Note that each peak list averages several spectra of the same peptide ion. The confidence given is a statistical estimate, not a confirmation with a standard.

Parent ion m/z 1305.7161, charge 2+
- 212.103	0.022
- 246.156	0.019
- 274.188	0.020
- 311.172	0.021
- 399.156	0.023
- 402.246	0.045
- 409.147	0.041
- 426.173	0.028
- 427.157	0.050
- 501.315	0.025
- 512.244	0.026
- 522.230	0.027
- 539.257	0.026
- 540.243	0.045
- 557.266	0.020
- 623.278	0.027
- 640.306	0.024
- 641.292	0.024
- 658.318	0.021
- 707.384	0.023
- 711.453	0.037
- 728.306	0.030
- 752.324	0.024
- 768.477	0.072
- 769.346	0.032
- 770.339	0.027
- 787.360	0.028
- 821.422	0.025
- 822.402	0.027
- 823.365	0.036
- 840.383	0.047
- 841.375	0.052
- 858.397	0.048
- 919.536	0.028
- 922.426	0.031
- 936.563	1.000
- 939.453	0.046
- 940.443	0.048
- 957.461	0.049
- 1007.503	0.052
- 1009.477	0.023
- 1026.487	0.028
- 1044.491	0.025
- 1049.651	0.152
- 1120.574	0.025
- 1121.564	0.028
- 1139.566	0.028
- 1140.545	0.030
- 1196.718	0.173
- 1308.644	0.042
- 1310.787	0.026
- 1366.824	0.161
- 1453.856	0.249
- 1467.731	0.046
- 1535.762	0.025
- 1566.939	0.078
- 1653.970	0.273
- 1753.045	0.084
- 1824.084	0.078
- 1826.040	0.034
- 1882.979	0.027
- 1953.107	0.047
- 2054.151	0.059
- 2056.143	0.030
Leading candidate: SNGGGALTEAVSLSGLFIPAGPIVQVR, very high, 99%
Modified residues: none | Calculated mass: 2609.4177 Da | Explained intensity: 81% | Bonds covered: 16 of 26 | Taxon: Escherichia coli | Residues whose order the peaks leave open: S1-L7, G15-L16, P19-A20, P22-I23, V26-R27
Labelled peaks:
- y2, 274.188
- y3, 402.246
- b6-H2O, 426.173
- b6-NH3, 427.157
- y4, 501.315
- b7-H2O, 539.257
- b7-NH3, 540.243
- b7, 557.266
- b8-H2O, 640.306
- b8-NH3, 641.292
- b8, 658.318
- y6, 711.453
- y7, 768.477
- b9-H2O, 769.346
- b9-NH3, 770.339
- b9, 787.360
- b10-H2O, 840.383
- b10-NH3, 841.375
- b10, 858.397
- y9-NH3, 919.536
- y9, 936.563
- b11-H2O, 939.453
- b11-NH3, 940.443
- b11, 957.461
- b12-H2O, 1026.487
- b12, 1044.491
- y10, 1049.651
- b13-H2O, 1139.566
- b13-NH3, 1140.545
- y11, 1196.718
- y13, 1366.824
- y14, 1453.856
- y15, 1566.939
- y16, 1653.970
- y17, 1753.045
- y18, 1824.084
- y19, 1953.107
- y20, 2054.151

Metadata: Taxon: Escherichia coli. MS2 fragmentation method: HCD.